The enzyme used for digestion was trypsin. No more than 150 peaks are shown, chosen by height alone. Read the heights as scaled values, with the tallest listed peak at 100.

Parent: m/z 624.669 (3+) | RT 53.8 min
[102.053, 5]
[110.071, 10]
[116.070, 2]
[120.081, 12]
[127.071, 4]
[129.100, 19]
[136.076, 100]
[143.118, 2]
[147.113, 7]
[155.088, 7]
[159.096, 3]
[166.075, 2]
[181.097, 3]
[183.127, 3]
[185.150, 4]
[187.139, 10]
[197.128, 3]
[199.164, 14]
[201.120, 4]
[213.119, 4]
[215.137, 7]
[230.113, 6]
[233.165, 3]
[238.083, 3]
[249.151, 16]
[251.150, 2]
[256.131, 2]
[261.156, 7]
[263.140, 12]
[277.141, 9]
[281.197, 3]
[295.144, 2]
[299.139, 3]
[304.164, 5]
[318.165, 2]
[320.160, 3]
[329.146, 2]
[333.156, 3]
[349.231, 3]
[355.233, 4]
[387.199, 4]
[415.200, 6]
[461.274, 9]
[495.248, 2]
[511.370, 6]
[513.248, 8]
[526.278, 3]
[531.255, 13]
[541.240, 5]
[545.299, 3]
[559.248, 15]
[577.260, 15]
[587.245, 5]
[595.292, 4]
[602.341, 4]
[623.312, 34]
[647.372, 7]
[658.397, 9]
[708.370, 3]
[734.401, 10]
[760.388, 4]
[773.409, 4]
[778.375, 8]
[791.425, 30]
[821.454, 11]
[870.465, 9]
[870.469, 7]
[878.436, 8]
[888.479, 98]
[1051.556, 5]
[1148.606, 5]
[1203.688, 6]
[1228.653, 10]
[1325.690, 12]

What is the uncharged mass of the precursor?
1870.985 Da, obtained as 3 × (m/z − 1.00728).

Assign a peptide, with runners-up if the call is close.
LLQFGVYYPGSSVSLNK
ID confidence: confident, 99%
Lower-ranked matches: none

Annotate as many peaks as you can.
147.113 y1, 261.156 y2, 461.274 y4, 647.372 y6, 734.401 y7, 791.425 y8, 888.479 y9, 1051.556 y10, 526.278 y10++, 355.233 b3, 658.397 b6, 821.454 b7, 773.409 y8-H2O, 870.469 y9-H2O, 263.140 internal VY, 304.164 internal FGV, 320.160 internal GVY, 329.146 internal PGSS, 333.156 internal QFG, 120.081 immonium F, 136.076 immonium Y

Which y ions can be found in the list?
y1, y2, y4, y6, y7, y8, y9 and y10.

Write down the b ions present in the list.
b3, b6 and b7.

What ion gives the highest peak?
m/z 136.076 represents immonium Y, namely the immonium ion of tyrosine.

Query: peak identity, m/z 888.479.
m/z 888.479 corresponds to y9, i.e. the last 9 residues (PGSSVSLNK), charge 1+.